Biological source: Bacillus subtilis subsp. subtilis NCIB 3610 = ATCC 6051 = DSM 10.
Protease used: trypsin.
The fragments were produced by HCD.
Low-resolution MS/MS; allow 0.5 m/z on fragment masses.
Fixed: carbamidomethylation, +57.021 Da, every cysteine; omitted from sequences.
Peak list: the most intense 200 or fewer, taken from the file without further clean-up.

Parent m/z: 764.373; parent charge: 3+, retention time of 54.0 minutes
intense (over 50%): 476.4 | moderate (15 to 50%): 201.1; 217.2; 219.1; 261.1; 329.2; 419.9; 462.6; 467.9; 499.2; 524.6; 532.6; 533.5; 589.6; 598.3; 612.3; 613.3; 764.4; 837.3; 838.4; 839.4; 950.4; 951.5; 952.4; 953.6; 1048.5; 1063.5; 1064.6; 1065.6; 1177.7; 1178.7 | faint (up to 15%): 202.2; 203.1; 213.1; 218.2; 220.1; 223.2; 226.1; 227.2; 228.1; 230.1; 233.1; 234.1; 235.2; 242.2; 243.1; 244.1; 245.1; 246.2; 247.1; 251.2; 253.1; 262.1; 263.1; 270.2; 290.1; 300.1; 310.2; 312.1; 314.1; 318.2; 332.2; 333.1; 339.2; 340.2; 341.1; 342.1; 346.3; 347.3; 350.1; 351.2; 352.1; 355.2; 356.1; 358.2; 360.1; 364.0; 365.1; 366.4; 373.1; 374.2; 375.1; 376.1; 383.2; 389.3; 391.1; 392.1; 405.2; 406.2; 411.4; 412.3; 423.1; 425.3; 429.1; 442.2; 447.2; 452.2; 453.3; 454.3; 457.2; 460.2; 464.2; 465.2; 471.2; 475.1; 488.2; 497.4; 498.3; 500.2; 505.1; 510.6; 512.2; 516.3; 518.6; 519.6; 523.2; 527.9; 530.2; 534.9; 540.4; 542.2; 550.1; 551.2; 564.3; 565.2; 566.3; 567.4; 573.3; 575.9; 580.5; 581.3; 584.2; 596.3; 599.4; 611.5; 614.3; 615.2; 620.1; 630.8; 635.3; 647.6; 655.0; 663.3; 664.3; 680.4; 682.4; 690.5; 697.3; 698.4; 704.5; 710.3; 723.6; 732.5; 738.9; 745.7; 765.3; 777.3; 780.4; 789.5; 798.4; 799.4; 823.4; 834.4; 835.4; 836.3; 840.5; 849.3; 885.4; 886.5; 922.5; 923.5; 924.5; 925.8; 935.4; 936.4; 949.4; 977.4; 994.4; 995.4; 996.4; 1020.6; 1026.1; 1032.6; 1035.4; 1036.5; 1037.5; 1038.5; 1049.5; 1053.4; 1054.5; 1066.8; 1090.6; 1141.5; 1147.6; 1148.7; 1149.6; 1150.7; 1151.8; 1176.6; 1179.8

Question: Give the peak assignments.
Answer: 310.2 y2 +YK, 680.4 y5 +EQL, 834.4 y7 +GP, 994.4 y8 +C, 1141.5 y9 +F, 620.1 y10(2+) +P, 251.2 b2 +HL, 550.1 b4 +LW, 823.4 b6 +IC, 952.4 b7 +E, 1053.4 b8 +T, 1150.7 b9 +P, 233.1 b2-H2O, 663.3 b5 or y5-NH3, 835.4 y7+i, 953.6 b7+i, 995.4 y8+i, 1151.8 b9+i

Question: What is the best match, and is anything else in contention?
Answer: HLLWICETPFCGPEQLYK (almost certain)

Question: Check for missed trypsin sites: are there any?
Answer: No, none.

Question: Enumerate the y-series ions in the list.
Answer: y2, y5, y7, y8, y9 and y10.

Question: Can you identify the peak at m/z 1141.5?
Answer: The m/z 1141.5 peak is y9, meaning the last 9 residues (FCGPEQLYK), charge 1+.